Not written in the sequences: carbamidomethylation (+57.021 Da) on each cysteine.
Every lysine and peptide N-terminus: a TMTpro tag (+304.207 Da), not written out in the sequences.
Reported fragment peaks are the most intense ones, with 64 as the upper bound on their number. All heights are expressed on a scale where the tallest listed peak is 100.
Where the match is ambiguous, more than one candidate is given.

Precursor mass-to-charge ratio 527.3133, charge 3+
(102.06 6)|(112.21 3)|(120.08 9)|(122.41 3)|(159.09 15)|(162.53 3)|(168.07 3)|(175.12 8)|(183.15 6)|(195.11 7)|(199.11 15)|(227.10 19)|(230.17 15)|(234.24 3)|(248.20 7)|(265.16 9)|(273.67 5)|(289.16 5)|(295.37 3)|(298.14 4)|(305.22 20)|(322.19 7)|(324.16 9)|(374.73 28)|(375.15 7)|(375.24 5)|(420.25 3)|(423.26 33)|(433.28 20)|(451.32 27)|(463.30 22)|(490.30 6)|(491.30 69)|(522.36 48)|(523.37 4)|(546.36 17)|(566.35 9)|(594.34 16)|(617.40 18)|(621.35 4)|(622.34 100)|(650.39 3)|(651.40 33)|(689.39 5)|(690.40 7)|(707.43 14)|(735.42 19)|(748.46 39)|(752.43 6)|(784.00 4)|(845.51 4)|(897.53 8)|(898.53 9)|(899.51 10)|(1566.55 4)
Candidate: WMIPPEAK
Confidence: confident
Not ruled out: n/a
PTMs: only the fixed ones | Chemical formula: C62[13C]14H120N12[15N]4O17S | Theoretical neutral mass: 1578.9089 Da | Backbone bonds with an ion: 7 of 7 | Taxon: Mus musculus | Measured neutral mass: 1578.918 Da | Order not fixed by the main ion series: none
Annotation: 102.06 imm. E, 159.09 imm. W, 195.11 internal PP, 199.11 internal PE-CO, 227.10 internal PE, 298.14 internal PEA, 305.22 tag ion, 324.16 internal PPE, 374.73 y4++, 423.26 y5++, 451.32 y1, 463.30 a1, 491.30 b1, 522.36 y2, 594.34 a2, 622.34 b2, 651.40 y3, 707.43 a3, 735.42 b3, 748.46 y4, 845.51 y5

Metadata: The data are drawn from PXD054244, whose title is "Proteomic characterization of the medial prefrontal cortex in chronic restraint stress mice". Source species: Mus musculus. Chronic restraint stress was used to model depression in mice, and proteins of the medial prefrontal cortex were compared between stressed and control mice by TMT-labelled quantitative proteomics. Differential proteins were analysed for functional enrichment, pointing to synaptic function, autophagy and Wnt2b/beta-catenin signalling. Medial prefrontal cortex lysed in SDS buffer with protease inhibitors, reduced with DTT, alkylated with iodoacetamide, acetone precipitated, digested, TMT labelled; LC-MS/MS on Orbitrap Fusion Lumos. The sample: material: medial prefrontal cortex. enzyme=trypsin. The mass spectrometer was Orbitrap Fusion Lumos.